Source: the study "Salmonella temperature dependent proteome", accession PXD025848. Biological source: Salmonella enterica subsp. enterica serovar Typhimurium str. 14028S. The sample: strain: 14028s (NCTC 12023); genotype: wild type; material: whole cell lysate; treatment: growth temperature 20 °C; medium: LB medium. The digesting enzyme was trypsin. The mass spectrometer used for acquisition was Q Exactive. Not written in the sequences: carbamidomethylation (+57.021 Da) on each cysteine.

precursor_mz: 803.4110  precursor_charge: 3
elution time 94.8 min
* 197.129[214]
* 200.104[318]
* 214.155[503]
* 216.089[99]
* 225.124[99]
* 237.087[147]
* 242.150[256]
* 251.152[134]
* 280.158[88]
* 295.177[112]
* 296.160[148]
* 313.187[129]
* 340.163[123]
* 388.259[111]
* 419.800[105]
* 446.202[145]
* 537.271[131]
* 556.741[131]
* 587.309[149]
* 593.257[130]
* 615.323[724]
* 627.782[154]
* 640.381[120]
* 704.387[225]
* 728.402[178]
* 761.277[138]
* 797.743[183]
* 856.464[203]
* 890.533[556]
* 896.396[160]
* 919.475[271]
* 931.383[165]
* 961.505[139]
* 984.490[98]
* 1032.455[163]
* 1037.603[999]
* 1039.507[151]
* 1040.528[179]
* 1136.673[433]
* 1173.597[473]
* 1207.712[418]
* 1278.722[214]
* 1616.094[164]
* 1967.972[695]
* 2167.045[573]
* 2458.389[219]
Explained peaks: 388.26 y(3) +QIK, 890.53 y(8), 1037.60 y(9) +F, 1136.67 y(10) +V, 1207.71 y(11) +A, 1967.97 y(18), 984.49 y(18)++, 2167.05 y(20) +AQ, 242.15 b(2) +QI, 313.19 b(3) +A, 931.38 b(8), 1039.51 y(19)-H2O++, 225.12 b(2)-NH3, 295.18 b(3)-H2O, 296.16 b(3)-NH3, 214.16 a(2), 797.74 precursor-NH3+++, 200.10 int AQ
Hits:
  QIAQMDDEAQAAVFSSTVKQIK, fairly confident
Mods: none | Chemical formula: C103H170N28O36S | Share of listed intensity explained: 53% | Observed mass: 2407.211 Da